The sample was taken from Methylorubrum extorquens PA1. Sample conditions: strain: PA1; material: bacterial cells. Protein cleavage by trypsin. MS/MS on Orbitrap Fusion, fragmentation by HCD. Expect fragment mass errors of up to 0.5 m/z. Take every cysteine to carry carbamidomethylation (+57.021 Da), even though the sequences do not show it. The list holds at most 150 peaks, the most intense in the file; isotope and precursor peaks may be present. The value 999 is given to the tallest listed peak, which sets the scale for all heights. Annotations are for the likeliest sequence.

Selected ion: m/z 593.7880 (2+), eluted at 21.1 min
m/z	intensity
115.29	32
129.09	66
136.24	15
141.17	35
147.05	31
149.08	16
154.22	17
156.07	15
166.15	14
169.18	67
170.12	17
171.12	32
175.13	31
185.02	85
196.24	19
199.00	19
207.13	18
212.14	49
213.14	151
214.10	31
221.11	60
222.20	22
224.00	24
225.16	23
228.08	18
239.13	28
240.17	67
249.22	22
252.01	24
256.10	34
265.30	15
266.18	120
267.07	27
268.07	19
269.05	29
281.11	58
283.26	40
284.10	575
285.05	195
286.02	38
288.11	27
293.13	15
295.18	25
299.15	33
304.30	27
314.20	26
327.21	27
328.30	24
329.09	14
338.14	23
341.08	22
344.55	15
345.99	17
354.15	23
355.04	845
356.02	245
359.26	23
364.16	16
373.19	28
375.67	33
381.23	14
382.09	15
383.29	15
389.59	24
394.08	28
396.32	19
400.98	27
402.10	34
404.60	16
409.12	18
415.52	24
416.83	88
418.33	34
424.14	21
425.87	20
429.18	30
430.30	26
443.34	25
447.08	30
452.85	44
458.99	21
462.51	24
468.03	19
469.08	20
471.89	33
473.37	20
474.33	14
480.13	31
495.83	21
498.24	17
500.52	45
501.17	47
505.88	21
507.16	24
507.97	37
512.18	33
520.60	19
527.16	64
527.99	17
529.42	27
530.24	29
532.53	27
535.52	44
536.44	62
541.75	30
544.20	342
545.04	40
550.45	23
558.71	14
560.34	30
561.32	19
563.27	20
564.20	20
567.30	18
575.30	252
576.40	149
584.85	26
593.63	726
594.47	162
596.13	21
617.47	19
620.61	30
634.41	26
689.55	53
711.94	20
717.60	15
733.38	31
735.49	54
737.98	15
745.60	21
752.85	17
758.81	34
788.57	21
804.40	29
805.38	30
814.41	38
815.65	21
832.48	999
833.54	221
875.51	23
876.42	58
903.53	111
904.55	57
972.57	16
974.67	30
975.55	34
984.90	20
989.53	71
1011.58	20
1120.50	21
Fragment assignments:
* 175.13 = y1
* 418.33 = y4
* 634.41 = y6
* 735.49 = y7
* 832.48 = y8
* 416.83 = y8²⁺
* 903.53 = y9
* 213.14 = b2
* 284.10 = b3
* 355.04 = b4
* 814.41 = y8-H2O
* 266.18 = b3-H2O
* 185.02 = a2
* 256.10 = a3
* 327.21 = a4
* 356.02 = b4 isotope
* 833.54 = y8 isotope
* 904.55 = y9 isotope
Top candidate: DPAAPTSEAATR 99%
Theoretical neutral mass: 1185.5626 Da; Intensity explained: 41%; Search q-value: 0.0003